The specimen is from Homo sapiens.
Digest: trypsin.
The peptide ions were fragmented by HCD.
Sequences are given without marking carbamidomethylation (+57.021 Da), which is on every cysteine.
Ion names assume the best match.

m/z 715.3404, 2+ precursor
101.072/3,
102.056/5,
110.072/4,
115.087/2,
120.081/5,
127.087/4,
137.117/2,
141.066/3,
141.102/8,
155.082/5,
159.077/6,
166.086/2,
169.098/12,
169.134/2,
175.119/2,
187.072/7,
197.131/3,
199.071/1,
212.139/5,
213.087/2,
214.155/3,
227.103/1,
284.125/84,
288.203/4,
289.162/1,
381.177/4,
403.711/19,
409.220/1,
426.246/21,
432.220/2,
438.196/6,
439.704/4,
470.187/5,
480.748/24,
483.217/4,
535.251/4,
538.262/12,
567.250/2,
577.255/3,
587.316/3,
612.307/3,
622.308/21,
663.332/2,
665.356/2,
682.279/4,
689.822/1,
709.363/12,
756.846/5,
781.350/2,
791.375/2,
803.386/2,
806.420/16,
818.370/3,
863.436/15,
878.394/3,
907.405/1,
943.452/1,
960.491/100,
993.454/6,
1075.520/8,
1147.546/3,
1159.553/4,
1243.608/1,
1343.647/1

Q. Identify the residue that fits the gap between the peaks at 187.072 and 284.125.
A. The difference is 97.053, which corresponds to proline (P), residue mass 97.053.

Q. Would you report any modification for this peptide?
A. No, none to report.

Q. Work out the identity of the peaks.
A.
E immonium: 102.06
int PG-CO: 127.09
int PA-CO: 141.10
int PG: 155.08
a_2: 159.08
int PA: 169.10
y_1: 175.12
b_2: 187.07
int DP: 213.09
int EP: 227.10
b_3: 284.13
int PADP: 381.18
y_8²⁺: 403.71
y_4-NH3: 409.22
y_4: 426.25
y_9²⁺: 432.22
int PADPG: 438.20
b_5: 470.19
y_10²⁺: 480.75
int PADPGP: 535.25
y_11²⁺: 538.26
y_6: 612.31
y_13²⁺: 622.31
y_7: 709.36
y_8: 806.42
b_9: 818.37
y_9: 863.44
y_10: 960.49
y_11: 1075.52
y_13: 1243.61

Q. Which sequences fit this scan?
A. GEPADPGPPGEPGPR - firm

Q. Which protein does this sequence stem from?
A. Collagen alpha-2(VI) chain (COL6A2, P12110), residues 555 to 569.